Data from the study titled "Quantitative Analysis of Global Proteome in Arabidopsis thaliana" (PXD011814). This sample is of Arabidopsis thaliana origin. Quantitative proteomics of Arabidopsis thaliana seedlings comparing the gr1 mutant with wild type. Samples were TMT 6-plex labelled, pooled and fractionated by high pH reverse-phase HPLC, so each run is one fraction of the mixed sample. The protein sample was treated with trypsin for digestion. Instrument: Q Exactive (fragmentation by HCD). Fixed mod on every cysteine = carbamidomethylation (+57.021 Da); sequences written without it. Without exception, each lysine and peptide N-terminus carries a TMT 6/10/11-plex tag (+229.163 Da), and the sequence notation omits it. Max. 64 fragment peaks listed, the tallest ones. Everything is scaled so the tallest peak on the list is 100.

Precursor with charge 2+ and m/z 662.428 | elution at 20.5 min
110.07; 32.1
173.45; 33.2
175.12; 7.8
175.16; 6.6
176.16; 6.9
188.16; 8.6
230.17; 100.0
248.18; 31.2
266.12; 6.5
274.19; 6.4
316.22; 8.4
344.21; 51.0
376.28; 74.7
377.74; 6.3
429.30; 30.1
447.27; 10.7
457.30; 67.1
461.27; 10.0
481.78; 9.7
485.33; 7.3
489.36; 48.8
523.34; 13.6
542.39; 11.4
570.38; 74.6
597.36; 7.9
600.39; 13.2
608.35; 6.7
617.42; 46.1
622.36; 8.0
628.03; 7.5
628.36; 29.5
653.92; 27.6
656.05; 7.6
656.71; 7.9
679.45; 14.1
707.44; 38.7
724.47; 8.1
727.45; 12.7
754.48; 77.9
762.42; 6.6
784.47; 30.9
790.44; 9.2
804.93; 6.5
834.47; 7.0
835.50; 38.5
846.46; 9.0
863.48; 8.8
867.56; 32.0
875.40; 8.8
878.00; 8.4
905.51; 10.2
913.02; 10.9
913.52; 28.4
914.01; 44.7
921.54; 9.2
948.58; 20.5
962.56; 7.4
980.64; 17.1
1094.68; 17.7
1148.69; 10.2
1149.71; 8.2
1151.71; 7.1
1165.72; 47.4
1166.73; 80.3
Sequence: NLLHQIK
Estimated confidence: probable
Also possible: NLLHQLK (outside chance)
These differ only by I and L, which have the same mass.
Modified residues: only the fixed ones
Formula: C55[13C]8H108N14[15N]2O14
Explained intensity: 57%
Bond coverage: 6 of 6
Measured neutral mass: 1322.841 Da
Residues whose order the peaks leave open: none
Peak labels under the best match:
376.28 y_1
489.36 y_2
617.42 y_3
754.48 y_4
377.74 y_4++
867.56 y_5
980.64 y_6
344.21 b_1
457.30 b_2
570.38 b_3
707.44 b_4
835.50 b_5
948.58 b_6
600.39 y_3-NH3
316.22 a_1
429.30 a_2
542.39 a_3
679.45 a_4
653.92 parent-NH3++
266.12 int(HQ)
110.07 Imm-H
230.17 cleaved tag